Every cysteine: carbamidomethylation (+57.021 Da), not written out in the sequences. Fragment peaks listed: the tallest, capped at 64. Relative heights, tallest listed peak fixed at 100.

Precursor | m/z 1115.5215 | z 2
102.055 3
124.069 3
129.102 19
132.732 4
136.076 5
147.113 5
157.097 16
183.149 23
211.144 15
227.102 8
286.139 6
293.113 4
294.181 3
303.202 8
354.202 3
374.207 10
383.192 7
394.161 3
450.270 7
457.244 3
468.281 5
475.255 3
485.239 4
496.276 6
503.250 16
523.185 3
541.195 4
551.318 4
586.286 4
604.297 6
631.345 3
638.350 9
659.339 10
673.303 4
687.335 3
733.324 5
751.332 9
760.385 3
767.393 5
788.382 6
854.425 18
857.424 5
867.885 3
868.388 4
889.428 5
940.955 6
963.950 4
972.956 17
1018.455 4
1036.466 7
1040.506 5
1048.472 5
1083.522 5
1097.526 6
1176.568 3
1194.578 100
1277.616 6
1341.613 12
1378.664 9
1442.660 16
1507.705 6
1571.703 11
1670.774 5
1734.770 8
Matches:
1. GVEPIYETM(ox)PGWSESTFGVK: very strong
Modified residues: oxidation on M9 | Theoretical neutral mass: 2229.0300 Da | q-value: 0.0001 | Precursor neutral mass: 2229.028 Da | Residues whose order the peaks leave open: G1-V2, G18-V19
Labelled peaks: 147.113 = y1, 303.202 = y3, 450.270 = y4, 551.318 = y5, 638.350 = y6, 767.393 = y7, 854.425 = y8, 1040.506 = y9, 1097.526 = y10, 1194.578 = y11, 1341.613 = y12, 1442.660 = y13, 1571.703 = y14, 1734.770 = y15, 867.885 = y15^2, 972.956 = y17^2, 157.097 = b2, 286.139 = b3, 383.192 = b4, 496.276 = b5, 659.339 = b6, 788.382 = b7, 889.428 = b8, 1036.466 = b9, 1176.568 = y11-H2O, 1277.616 = y12-CH4SO, 1378.664 = y13-CH4SO, 1507.705 = y14-CH4SO, 1670.774 = y15-CH4SO, 940.955 = y17-CH4SO^2, 963.950 = y17-H2O^2, 1018.455 = b9-H2O, 129.102 = a2, 468.281 = a5, 631.345 = a6, 760.385 = a7, 1083.522 = p-CH4SO^2, 183.149 = int PI-CO, 211.144 = int PI, 227.102 = int EP, 293.113 = int YE, 374.207 = int PIY, 394.161 = int YET, 503.250 = int EPIY, 541.195 = int YETM(ox), 604.297 = int PIYET, 751.332 = int PIYETM(ox), 102.055 = imm. E, 136.076 = imm. Y, 868.388 = y15^2 iso1

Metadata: Digestion was done with trypsin. Spectra were acquired by HCD fragmentation; the instrument was Orbitrap Exploris 480.